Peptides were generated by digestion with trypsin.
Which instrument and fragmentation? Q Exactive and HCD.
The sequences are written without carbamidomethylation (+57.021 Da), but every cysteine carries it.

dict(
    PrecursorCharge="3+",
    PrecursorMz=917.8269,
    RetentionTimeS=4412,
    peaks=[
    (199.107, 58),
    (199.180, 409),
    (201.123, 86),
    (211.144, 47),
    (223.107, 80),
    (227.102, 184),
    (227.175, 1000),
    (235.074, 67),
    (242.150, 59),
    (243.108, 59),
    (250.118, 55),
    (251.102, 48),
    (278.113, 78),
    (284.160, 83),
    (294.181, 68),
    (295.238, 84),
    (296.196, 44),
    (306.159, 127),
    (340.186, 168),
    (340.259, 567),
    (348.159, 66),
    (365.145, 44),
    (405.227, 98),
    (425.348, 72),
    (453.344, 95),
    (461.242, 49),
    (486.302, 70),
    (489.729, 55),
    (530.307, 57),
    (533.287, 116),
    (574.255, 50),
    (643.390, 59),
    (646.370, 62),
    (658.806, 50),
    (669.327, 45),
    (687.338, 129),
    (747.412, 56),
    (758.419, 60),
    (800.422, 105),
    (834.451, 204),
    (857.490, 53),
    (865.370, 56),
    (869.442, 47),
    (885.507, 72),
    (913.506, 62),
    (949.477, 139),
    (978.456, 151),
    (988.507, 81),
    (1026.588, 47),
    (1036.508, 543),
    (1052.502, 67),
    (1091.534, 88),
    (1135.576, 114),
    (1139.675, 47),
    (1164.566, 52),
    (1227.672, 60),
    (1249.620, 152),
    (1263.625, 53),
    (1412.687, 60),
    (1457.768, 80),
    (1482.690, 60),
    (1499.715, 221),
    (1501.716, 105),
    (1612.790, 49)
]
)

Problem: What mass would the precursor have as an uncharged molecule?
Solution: M = (m/z − 1.00728) × 3 = 2750.459 Da.

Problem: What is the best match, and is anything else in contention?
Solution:
1. ILIIPEISM(ox)LISYNVSDSTIQVMR, secure, 99%

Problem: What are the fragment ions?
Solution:
- 306.159: y2
- 405.227: y3
- 533.287: y4
- 646.370: y5
- 747.412: y6
- 834.451: y7
- 949.477: y8
- 1036.508: y9
- 1135.576: y10
- 1249.620: y11
- 1412.687: y12
- 1499.715: y13
- 1612.790: y14
- 227.175: b2
- 340.259: b3
- 453.344: b4
- 1026.588: b9
- 1139.675: b10
- 1482.690: y13-NH3
- 199.180: a2
- 425.348: a4
- 199.107: internal-PE-CO
- 201.123: internal-IS
- 211.144: internal-IP
- 223.107: internal-SY-CO
- 227.102: internal-PE
- 235.074: internal-SM(ox)
- 242.150: internal-IQ
- 250.118: internal-YN-CO
- 251.102: internal-SY
- 278.113: internal-YN
- 340.186: internal-IPE
- 348.159: internal-ISM(ox)
- 365.145: internal-SYN
- 461.242: internal-ISM(ox)L
- 574.255: internal-PEISM(ox)
- 687.338: internal-PEISM(ox)L

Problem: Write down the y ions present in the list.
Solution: y2, y3, y4, y5, y6, y7, y8, y9, y10, y11, y12, y13 and y14.

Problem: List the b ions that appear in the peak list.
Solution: b2, b3, b4, b9 and b10.